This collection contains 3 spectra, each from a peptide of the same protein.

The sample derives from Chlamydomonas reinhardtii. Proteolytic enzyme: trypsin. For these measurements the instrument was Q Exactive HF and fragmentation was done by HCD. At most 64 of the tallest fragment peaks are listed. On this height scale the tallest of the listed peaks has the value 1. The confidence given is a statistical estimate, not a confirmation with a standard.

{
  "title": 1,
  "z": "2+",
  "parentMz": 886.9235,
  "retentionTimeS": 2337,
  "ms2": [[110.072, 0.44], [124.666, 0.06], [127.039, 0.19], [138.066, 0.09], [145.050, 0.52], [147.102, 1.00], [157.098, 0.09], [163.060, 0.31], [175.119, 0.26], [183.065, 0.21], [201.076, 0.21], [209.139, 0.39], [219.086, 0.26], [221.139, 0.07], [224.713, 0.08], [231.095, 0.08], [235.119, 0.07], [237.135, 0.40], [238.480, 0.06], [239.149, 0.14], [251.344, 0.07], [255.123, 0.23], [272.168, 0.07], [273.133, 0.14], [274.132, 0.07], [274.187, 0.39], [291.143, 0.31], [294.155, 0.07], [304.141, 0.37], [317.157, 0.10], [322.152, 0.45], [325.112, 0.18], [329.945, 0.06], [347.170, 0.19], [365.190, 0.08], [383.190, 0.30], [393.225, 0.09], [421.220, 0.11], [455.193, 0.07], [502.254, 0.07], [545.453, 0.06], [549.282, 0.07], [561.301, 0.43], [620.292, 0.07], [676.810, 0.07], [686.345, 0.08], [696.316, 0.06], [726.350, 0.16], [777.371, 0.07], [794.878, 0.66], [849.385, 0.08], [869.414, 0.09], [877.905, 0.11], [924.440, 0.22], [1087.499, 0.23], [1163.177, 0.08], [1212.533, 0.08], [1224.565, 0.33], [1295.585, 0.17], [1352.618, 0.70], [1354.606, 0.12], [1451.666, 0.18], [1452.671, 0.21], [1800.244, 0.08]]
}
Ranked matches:
  SPHVGAHYFTDSAEVR (very high)
Identified fragments: 175.119 is y1; 274.187 is y2; 561.301 is y5; 777.371 is y7; 924.440 is y8; 1087.499 is y9; 1224.565 is y10; 1295.585 is y11; 1352.618 is y12; 676.810 is y12^2; 1451.666 is y13; 726.350 is y13^2; 794.878 is y14^2; 322.152 is b3; 421.220 is b4; 549.282 is b6; 686.345 is b7; 849.385 is b8; 1212.533 is b11; 304.141 is b3-H2O; 157.098 is a2; 294.155 is a3; 393.225 is a4; 877.905 is precursor-H2O^2; 209.139 is internal-HV-CO; 235.119 is internal-PH; 237.135 is internal-HV; 365.190 is internal-HVGA; 110.072 is imm H; 1452.671 is y13 isotope

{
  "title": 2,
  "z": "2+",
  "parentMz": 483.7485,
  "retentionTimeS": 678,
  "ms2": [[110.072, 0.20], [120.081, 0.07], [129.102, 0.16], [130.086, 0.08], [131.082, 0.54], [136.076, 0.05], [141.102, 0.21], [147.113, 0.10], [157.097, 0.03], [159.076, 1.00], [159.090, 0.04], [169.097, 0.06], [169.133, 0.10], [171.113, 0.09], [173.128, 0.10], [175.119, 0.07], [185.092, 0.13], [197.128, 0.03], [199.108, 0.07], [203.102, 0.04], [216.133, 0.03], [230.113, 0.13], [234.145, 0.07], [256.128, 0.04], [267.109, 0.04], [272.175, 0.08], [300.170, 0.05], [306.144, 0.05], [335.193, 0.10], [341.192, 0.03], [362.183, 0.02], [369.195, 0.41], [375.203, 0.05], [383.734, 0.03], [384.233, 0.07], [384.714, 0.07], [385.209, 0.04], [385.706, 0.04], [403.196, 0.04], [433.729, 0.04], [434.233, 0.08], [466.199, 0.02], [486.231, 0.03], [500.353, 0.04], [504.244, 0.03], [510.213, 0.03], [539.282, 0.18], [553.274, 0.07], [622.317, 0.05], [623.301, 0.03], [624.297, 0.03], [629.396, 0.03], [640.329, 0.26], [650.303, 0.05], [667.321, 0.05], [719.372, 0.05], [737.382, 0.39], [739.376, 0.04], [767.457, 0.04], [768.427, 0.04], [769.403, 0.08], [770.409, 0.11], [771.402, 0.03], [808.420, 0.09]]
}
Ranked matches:
  SAAPTGFTSK (very high)
Identified fragments: 147.113 is y1; 234.145 is y2; 335.193 is y3; 539.282 is y5; 640.329 is y6; 737.382 is y7; 369.195 is y7^2; 808.420 is y8; 159.076 is b2; 230.113 is b3; 129.102 is y1-H2O; 130.086 is y1-NH3; 216.133 is y2-H2O; 622.317 is y6-H2O; 623.301 is y6-NH3; 719.372 is y7-H2O; 131.082 is a2; 141.102 is internal-AP-CO; 169.097 is internal-AP; 171.113 is internal-PT-CO; 199.108 is internal-PT; 256.128 is internal-PTG; 306.144 is internal-TGF; 403.196 is internal-PTGF; 504.244 is internal-PTGFT; 120.081 is imm F

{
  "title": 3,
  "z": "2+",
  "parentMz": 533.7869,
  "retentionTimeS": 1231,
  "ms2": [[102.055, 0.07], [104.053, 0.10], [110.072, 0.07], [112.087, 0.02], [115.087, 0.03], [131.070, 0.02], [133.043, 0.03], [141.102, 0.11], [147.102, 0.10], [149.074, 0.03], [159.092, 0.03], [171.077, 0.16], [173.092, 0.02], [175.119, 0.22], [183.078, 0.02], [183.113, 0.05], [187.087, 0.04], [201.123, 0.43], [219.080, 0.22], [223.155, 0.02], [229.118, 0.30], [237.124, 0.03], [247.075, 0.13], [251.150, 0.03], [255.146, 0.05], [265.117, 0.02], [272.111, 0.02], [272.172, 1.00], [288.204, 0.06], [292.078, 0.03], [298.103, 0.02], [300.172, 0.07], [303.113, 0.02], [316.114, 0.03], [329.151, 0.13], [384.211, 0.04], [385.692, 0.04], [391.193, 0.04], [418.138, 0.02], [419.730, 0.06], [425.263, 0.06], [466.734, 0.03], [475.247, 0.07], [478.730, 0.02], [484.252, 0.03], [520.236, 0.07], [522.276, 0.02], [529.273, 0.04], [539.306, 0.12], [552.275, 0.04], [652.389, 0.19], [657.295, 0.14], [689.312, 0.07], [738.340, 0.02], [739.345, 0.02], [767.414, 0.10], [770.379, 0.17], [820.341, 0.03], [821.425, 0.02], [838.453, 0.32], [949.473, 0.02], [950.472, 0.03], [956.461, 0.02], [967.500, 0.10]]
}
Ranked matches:
  VEADLNHLR (very high)
Identified fragments: 175.119 is y1; 288.204 is y2; 425.263 is y3; 539.306 is y4; 652.389 is y5; 767.414 is y6; 384.211 is y6^2; 838.453 is y7; 419.730 is y7^2; 967.500 is y8; 484.252 is y8^2; 229.118 is b2; 522.276 is y4-NH3; 821.425 is y7-NH3; 950.472 is y8-NH3; 475.247 is y8-H2O^2; 201.123 is a2; 298.103 is internal-EAD-H2O; 316.114 is internal-EAD; 102.055 is imm E; 110.072 is imm H; 112.087 is imm R-NH3

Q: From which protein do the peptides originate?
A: Uncharacterized protein (CHLRE_15g637050v5, A8JEB9).

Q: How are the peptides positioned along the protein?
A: SPHVGAHYFTDSAEVR (49-64), SAAPTGFTSK (75-84), VEADLNHLR (109-117).

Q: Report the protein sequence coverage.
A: The covered part amounts to 35 of 122 residues (29%).